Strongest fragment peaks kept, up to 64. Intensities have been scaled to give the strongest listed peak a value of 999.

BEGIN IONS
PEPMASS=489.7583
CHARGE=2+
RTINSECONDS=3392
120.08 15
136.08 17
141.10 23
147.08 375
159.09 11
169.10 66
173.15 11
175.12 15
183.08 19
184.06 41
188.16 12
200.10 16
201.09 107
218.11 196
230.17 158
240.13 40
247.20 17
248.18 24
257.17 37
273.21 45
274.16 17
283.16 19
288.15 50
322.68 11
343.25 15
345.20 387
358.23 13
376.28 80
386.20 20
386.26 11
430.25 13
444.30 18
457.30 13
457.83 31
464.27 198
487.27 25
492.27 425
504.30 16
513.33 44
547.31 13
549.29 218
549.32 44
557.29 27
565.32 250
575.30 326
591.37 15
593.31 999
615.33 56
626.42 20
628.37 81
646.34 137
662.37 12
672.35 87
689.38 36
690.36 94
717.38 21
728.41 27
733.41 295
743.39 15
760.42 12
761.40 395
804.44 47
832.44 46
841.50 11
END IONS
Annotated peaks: 147.08 is y1, 218.11 is y2, 386.20 is y4, 345.20 is b1, 492.27 is b2, 593.31 is b3, 690.36 is b4, 761.40 is b5, 832.44 is b6, 200.10 is y2-H2O, 201.09 is y2-NH3, 575.30 is b3-H2O, 672.35 is b4-H2O, 743.39 is b5-H2O, 464.27 is a2, 565.32 is a3, 662.37 is a4, 733.41 is a5, 804.44 is a6, 141.10 is int PA-CO, 169.10 is int PA, 240.13 is int PAA, 120.08 is immonium F, 230.17 is cleaved tag
Candidate: [TMT6plex]-DFTPAAQ
Confidence: 98%
PTMs: a TMT 6/10/11-plex tag on the N-terminus
Matched intensity: 77%
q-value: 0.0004
Observed mass: 977.502 Da
Order not shown by the fragments: none

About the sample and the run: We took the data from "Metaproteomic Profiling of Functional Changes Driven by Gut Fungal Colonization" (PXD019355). Taxonomy: Mus musculus. The sample: material: jejunal tissue. Cleaved with trypsin. Measured on Orbitrap Fusion Lumos (HCD).